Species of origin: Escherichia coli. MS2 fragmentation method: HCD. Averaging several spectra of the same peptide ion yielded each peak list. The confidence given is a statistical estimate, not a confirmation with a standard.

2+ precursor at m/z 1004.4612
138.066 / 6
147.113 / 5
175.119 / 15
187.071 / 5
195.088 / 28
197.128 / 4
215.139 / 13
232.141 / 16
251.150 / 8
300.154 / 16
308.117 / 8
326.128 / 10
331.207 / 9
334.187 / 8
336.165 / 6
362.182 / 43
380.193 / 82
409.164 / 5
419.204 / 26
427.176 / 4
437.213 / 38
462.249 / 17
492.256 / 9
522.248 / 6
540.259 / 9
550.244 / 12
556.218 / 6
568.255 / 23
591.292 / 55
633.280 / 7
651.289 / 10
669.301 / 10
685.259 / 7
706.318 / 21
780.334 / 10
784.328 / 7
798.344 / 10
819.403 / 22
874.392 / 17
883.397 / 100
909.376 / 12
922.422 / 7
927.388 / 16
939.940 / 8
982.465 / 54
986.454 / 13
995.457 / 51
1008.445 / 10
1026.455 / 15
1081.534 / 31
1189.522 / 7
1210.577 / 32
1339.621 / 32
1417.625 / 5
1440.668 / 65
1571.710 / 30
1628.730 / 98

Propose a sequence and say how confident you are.
ELHGMTEEVYLDEMVGR
Match probability: 0.99
Other possibilities: nothing close

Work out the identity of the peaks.
175.119 -> y1 | 195.088 -> int. HG | 215.139 -> a2 | 232.141 -> y2 | 251.150 -> int. LH | 326.128 -> int. HGM | 331.207 -> y3 | 362.182 -> b3-H2O | 380.193 -> b3 | 419.204 -> b4-H2O | 427.176 -> int. HGMT | 437.213 -> b4 | 462.249 -> y4 | 540.259 -> a5 | 550.244 -> b5-H2O | 568.255 -> b5 | 591.292 -> y5 | 651.289 -> b6-H2O | 669.301 -> b6 | 706.318 -> y6 | 780.334 -> b7-H2O | 798.344 -> b7 | 819.403 -> y7 | 874.392 -> y15-H2O²⁺ | 883.397 -> y15²⁺ | 909.376 -> b8-H2O | 927.388 -> b8 | 939.940 -> y16²⁺ | 982.465 -> y8 | 995.457 -> precursor-H2O²⁺ | 1008.445 -> b9-H2O | 1026.455 -> b9 | 1081.534 -> y9 | 1189.522 -> b10 | 1210.577 -> y10 | 1339.621 -> y11 | 1417.625 -> b12 | 1440.668 -> y12 | 1571.710 -> y13 | 1628.730 -> y14

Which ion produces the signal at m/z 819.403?
Peak m/z 819.403 -> y7: the last 7 residues (LDEMVGR), charge 1+.

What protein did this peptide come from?
Inducible lysine decarboxylase (cadA, P0A9H3), residues 627 to 643.

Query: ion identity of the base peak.
Peak at m/z 883.397, assigned y15²⁺: the last 15 residues (HGMTEEVYLDEMVGR), charge 2+.

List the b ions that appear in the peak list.
b3, b4, b5, b6, b7, b8, b9, b10 and b12.